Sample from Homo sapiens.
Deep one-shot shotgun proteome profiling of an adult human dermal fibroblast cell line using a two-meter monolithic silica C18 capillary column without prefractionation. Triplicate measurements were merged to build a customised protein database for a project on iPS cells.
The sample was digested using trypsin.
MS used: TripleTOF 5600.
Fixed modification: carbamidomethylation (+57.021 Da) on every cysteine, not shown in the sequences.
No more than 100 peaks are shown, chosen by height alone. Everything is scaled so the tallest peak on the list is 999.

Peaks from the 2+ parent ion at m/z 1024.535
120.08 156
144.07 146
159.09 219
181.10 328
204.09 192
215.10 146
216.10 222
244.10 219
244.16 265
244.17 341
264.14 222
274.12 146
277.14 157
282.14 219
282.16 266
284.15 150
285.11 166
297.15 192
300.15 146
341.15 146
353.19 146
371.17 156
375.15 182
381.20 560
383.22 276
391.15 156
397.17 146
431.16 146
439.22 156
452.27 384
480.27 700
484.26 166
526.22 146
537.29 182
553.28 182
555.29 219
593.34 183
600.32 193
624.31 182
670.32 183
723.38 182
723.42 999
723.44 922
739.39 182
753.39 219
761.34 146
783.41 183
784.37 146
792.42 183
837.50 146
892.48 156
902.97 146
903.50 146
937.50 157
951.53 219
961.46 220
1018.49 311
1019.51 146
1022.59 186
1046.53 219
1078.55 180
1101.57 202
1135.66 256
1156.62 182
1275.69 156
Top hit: NEPTTPSWLADIPPWVPK (highly likely, 90%)
Molecular formula: C97H142N22O27; Theoretical neutral mass: 2047.0415 Da; Matched intensity: 20%; Cleavages seen: 6 of 17; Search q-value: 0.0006; Measured neutral mass: 2047.055 Da; Order not fixed by the main ion series: N1-E2, T4-W8, L9-A10, D11-I12, P13-V16, P17-K18
Matched peaks:
244.17 → y2
723.42 → y6
951.53 → y8
1135.66 → y10
902.97 → y16++
244.10 → b2
341.15 → b3
526.22 → b5-NH3
216.10 → a2
159.09 → W immonium